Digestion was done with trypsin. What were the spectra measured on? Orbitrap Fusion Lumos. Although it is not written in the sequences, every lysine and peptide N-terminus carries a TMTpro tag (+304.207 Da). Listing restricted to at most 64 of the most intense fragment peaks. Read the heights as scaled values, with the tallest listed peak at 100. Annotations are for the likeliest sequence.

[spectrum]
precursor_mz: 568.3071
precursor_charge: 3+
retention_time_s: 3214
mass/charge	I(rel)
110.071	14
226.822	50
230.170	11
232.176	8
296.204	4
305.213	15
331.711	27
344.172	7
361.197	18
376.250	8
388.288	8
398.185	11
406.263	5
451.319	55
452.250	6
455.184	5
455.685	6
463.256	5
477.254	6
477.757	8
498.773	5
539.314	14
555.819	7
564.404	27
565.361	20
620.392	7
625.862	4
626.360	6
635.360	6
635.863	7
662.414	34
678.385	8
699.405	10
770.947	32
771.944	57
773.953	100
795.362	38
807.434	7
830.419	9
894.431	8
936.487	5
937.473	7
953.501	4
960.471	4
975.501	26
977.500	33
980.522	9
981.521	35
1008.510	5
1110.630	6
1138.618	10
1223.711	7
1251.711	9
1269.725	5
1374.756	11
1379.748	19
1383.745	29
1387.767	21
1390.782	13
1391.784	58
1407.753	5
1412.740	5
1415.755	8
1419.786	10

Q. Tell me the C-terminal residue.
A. Lysine, i.e. K.

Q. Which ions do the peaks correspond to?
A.
- y1, 451.32
- b4, 795.36
- y3, 662.41
- b6-64, 977.50
- y3^2+, 331.71
- y2, 565.36
- tag ion, 305.21
- b5, 894.43
- b1, 452.25

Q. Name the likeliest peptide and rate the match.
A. M(ox)NNDVFPNK, confident, 99%

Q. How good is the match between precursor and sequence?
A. Theoretical m/z = 568.3075, thus error = -0.6 ppm.